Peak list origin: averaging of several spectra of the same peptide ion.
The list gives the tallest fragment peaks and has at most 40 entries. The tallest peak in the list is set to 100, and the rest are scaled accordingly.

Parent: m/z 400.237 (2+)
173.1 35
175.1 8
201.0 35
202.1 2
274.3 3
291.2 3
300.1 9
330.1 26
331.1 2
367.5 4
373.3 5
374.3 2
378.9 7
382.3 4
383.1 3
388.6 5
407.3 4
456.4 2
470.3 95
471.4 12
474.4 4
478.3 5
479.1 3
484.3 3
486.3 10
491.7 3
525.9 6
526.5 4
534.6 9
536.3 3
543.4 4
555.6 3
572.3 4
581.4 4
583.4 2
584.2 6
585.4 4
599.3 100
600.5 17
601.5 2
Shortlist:
  SLEPVVR	99%
Modifications: none; Calculated monoisotopic mass: 798.4600 Da; Backbone bonds with an ion: 5 of 6; Order taken from the database: S1-L2
Fragment annotation:
173.1	a2
175.1	y1
201.0	b2
274.3	y2
300.1	y5^2
330.1	b3
373.3	y3
470.3	y4
471.4	y4 iso1
581.4	y5-H2O
599.3	y5

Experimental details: The sample comes from Escherichia coli. MS/MS fragmentation: CID. Low-resolution MS/MS; allow 0.5 m/z on fragment masses.